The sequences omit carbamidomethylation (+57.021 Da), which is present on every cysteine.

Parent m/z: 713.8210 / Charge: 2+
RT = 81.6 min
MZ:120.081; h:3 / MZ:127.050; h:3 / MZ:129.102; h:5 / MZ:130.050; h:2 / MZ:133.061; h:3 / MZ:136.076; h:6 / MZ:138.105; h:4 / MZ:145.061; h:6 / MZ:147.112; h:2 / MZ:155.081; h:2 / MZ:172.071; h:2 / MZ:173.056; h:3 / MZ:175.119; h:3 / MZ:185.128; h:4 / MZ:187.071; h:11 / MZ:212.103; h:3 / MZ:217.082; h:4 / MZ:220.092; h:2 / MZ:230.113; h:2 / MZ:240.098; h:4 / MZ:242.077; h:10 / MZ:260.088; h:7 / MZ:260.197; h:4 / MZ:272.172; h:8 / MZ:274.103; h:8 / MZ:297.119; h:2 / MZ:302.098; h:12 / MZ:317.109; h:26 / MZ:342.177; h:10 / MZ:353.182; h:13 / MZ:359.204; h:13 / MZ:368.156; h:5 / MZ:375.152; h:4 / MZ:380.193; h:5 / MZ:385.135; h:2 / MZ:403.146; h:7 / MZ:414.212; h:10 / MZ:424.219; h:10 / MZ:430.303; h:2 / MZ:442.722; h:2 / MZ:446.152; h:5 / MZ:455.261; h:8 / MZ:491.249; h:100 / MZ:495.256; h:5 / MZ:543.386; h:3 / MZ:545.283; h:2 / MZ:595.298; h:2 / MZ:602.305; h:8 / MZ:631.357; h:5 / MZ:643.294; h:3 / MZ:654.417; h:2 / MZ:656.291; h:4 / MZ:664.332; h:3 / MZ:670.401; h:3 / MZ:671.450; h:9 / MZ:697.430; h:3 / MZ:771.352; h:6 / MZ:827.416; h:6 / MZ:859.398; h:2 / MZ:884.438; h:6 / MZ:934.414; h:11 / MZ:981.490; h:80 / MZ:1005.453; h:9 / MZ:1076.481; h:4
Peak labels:
175.119	y1
272.172	y2
359.204	y3
545.283	y4
602.305	y5
827.416	y7
414.212	y7²⁺
884.438	y8
442.722	y8²⁺
981.490	y9
491.249	y9²⁺
145.061	b1
260.088	b2
317.109	b3
446.152	b4
342.177	y3-NH3
242.077	b2-H2O
155.081	internal-PG
173.056	internal-DG
187.071	internal-GE
302.098	internal-DGE
380.193	internal-PGPQ
Sequence: (carb)-TDGEPGPQGWSPR
Match confidence: secure, 99%
Other possibilities: none in contention
Modified residues: carbamylation on the N-terminus
Elemental formula: C60H87N19O22
Precursor mass error: +0.1 ppm
Bonds covered: 11 of 12
Protein's organism: Homo sapiens
Measured neutral mass: 1425.627 Da

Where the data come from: The sample was sourced from Homo sapiens. Experimental condition: material: cells; strain: 143B.TK- and its rho0 derivative (mixed); method: SILAC labelling, Q Exactive; silac mix: rho0 cells versus parental 143B.TK- cells. The peptides result from digestion with trypsin. Dissociation method: HCD.